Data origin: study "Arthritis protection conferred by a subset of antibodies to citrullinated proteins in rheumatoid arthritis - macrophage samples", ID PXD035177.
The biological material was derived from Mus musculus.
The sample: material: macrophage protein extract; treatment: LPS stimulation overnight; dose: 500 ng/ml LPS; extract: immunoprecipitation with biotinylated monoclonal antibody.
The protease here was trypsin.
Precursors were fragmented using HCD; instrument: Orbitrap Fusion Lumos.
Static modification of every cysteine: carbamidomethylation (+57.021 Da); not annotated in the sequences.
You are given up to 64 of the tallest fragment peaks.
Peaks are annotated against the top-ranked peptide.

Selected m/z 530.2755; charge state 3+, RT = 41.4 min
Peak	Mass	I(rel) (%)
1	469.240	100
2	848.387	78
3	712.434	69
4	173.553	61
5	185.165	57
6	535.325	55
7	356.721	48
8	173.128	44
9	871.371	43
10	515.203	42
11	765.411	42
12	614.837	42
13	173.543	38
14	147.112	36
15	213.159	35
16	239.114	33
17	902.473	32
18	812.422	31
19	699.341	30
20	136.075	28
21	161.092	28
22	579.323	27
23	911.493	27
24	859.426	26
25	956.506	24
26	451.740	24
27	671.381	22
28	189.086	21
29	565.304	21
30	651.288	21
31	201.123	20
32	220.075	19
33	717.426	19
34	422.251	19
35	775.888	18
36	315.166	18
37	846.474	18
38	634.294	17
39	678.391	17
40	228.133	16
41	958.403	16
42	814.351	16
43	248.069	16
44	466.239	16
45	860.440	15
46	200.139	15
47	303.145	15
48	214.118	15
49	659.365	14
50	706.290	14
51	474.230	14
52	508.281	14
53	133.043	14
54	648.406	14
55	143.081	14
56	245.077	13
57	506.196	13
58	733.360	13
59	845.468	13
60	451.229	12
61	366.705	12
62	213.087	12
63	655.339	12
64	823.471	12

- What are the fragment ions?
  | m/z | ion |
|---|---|
| 133.043 | a_1 |
| 136.075 | immonium Y |
| 147.112 | y_1 |
| 220.075 | a_2 |
| 248.069 | b_2 |
| 451.740 | y_8(2+) |
| 508.281 | y_9(2+) |
| 565.304 | y_10(2+) |
| 614.837 | y_11(2+) |
| 655.339 | b_12-H2O(2+) |
| 671.381 | y_12(2+) |
| 765.411 | y_7 |
| 902.473 | y_8 |

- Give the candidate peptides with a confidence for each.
  CSIVNIHGAVLYDK (prob. 99%)